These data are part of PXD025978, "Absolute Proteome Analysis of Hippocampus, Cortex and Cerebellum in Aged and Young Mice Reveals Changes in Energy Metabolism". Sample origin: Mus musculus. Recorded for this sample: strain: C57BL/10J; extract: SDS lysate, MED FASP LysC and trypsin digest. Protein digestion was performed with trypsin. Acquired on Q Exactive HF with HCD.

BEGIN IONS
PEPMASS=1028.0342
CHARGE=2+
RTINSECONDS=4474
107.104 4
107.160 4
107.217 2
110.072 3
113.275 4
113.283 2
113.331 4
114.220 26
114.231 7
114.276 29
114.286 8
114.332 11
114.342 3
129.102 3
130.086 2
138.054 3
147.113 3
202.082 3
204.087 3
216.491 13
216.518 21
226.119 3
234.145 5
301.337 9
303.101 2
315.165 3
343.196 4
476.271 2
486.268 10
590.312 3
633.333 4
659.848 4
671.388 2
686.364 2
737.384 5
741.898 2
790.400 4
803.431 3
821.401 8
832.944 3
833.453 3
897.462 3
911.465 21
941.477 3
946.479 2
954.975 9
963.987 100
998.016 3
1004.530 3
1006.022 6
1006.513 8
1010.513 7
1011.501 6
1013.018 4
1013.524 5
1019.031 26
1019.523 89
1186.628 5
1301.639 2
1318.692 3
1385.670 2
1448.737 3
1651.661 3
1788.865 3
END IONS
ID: SNLLSRFTRNEFNLESK (very strong, 99%)
Molecular formula: C89H143N27O29
Error: -0.3 ppm
Matched intensity: 35%
Backbone bonds with an ion: 8 of 16
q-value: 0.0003
Measured neutral mass: 2054.054 Da
Residues the ladder does not order: S1-N2, L4-R6, F7-E11, L14-E15
What each peak is: 129.10 is y(1)-H2O; 130.09 is y(1)-NH3; 147.11 is y(1); 202.08 is b(2); 234.15 is y(2); 315.17 is b(3); 476.27 is y(4); 590.31 is y(5); 659.85 is b(11)++; 671.39 is b(6); 737.38 is y(6); 790.40 is b(13)++; 911.47 is b(15)++; 946.48 is b(16)-NH3++; 954.98 is b(16)++; 1019.03 is precursor-H2O++; 1019.52 is precursor-NH3++; 1318.69 is b(11); 1448.74 is b(12)-NH3